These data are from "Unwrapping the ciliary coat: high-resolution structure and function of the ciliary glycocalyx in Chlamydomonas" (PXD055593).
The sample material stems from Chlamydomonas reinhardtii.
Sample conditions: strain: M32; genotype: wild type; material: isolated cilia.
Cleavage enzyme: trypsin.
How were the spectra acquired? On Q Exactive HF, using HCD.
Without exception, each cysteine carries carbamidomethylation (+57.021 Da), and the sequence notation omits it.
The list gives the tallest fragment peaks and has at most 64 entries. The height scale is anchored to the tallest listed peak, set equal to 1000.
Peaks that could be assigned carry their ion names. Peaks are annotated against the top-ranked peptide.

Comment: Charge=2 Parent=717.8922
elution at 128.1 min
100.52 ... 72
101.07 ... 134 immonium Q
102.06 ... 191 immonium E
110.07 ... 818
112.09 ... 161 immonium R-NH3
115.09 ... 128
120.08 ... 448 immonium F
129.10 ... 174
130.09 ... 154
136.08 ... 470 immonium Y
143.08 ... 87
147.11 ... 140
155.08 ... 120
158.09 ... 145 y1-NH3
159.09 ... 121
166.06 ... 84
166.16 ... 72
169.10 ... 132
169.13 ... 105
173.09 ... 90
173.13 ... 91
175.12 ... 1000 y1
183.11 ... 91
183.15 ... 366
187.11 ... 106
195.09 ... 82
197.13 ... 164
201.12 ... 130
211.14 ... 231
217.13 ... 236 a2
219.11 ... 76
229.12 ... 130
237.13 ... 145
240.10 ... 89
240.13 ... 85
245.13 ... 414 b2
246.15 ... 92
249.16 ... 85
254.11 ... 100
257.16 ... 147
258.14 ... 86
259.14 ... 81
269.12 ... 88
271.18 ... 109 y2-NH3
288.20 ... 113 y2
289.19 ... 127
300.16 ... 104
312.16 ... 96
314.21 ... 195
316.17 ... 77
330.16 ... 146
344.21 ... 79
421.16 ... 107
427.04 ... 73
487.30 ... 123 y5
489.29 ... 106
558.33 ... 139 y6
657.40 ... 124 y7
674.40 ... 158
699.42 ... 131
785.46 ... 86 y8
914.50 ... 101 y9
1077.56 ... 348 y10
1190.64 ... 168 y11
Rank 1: FPIYEQVAGAALR
Conf.: confident, 99%
Other contenders: none
PTMs: none
Chemical formula: C67H103N17O18
Precursor error: +2.2 ppm
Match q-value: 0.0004
Source protein: Uncharacterized protein (CHLRE_10g430700v5, A0A2K3D9U8)
Location: 324-336
Taxon: Chlamydomonas reinhardtii
Neutral mass: 1433.770 Da
Order not fixed by the main ion series: F1-P2, G9-A11